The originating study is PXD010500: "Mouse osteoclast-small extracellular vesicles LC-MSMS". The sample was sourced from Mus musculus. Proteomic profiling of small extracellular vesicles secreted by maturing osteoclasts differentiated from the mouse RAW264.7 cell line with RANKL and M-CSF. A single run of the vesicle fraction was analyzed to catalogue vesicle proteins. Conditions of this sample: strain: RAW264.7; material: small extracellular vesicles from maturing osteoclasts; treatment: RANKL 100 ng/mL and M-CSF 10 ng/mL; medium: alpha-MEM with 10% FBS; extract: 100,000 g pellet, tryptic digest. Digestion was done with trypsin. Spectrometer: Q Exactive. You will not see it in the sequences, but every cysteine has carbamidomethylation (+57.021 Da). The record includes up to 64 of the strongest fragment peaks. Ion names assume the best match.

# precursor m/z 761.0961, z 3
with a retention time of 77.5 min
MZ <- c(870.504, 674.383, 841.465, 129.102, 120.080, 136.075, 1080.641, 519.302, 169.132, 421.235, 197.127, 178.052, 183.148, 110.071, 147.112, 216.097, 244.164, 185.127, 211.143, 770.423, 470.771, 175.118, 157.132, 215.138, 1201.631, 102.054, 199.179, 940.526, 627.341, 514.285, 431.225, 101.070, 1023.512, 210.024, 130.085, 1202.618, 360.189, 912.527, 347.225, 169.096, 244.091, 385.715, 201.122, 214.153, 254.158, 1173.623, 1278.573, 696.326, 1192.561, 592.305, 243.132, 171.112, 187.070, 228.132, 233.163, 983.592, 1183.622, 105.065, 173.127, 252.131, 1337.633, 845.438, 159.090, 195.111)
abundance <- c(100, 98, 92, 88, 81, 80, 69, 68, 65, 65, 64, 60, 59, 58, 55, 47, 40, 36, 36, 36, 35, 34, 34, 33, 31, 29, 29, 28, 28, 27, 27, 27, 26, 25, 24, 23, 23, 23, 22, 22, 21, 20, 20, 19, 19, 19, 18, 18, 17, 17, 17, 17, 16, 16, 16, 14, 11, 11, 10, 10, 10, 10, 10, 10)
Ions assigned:
129.10	y1-H2O
130.09	y1-NH3
136.08	imm(Y)
147.11	y1
169.10	internal-PA
169.13	internal-PV-CO
171.11	internal-AV
183.15	internal-PL-CO
195.11	internal-PP
197.13	internal-PV
211.14	internal-PL
228.13	internal-GAV
244.16	y2
252.13	internal-PPG
254.16	b2
360.19	internal-PVY
385.72	b8^2
421.24	b9^2
431.23	internal-PVYA
470.77	b10^2
514.29	b11^2
519.30	b5
592.31	b13-H2O^2
674.38	y6
770.42	b8
841.47	b9
870.50	y8
940.53	b10
983.59	y9
1080.64	y10
1183.62	b13-H2O
1201.63	b13
Proposed peptide: RPPPAPPGAVSSSPLPVPVYAPK
Estimated confidence: very strong, 99%
Other candidates: none close
Mods: none
Calculated mass: 2280.2630 Da
Error: +1.5 ppm
Bond coverage: 12 of 22
Protein: Disintegrin and metalloproteinase domain-containing protein 8 (Adam8, Q05910)
Protein positions: 742-764
Taxon: Mus musculus
Neutral mass: 2280.266 Da
Stretches of unproven order: R1-P2, P3-A5, P6-G8, P16-V17, P18-A21